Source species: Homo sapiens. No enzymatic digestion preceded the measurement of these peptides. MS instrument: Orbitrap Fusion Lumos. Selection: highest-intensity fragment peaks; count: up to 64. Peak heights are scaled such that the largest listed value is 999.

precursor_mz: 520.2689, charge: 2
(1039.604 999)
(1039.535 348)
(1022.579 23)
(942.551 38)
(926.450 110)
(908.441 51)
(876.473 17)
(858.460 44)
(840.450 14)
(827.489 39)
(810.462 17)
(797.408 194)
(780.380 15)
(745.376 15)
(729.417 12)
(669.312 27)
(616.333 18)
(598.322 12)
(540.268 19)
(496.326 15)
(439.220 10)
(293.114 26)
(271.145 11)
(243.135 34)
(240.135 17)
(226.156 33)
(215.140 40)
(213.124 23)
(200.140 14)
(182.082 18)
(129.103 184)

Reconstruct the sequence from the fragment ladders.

For the precursor at m/z 520.2689 in charge state 2+, the neutral mass is 1038.523 Da.

Beginning at water plus a proton (19.018), read the y ions from the C-terminus:
y1 182.082: +163.064 = Y
y3 439.220: +257.138 = a gap consistent with E + K, or R + T
y4 540.268: +101.048 = T
y5 669.312: +129.044 = E
y6 797.408: +128.096 = K
y7 926.450: +129.042 = E
Delta mass, final y ion to intact peptide (MH+): 113.08 = L/I

The b series is read from the N-terminus and starts from a proton (1.007):
b2 243.135: +242.128 = a gap consistent with E + L/I, or K + N
b 729.417: +486.282 = a stretch that the mass alone does not identify
b 858.460: +129.043 = E
Taking water and the last b ion from MH+ leaves 163.06 = Y

Given the precursor mass, the b ion at 729.417 and the y ion at 439.220 break bonds that are 128.10 apart: K

The matched peptide is IEKETKEY, calculated mass 1038.523 Da. Telling L from I takes more than these masses.

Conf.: 0.98
Marked peaks:
182.082 → y1
215.140 → a2
243.135 → b2
293.114 → y2-H2O
439.220 → y3
540.268 → y4
669.312 → y5
729.417 → b6
780.380 → y6-NH3
797.408 → y6
840.450 → b7-H2O
858.460 → b7
908.441 → y7-H2O
926.450 → y7
1039.535 → precursor